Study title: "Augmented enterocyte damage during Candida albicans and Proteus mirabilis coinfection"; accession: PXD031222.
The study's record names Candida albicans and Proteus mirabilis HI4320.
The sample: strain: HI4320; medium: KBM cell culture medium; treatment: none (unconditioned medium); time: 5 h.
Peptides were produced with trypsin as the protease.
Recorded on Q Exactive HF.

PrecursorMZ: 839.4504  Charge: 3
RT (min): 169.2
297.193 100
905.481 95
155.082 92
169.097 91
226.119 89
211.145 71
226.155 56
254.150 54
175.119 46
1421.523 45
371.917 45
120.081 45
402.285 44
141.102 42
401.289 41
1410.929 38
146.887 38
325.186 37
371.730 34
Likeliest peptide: APGVPLVWHNAQDIINQFDLLR (confidence 0.90)
Mods: none
Precursor error: -1.7 ppm
Matched intensity: 73%
Cleavages seen: 6 of 21
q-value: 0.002
Source protein: Helicase (PMI0827, B4ET94)
Protein positions: 532-553
Measured neutral mass: 2515.329 Da
Ion assignments:
120.081 → Imm-F
141.102 → a2
155.082 → internal PG
169.097 → b2
175.119 → y1
211.145 → internal PL
226.119 → b3
254.150 → internal PGV
297.193 → a4
325.186 → b4
401.289 → y3
905.481 → y7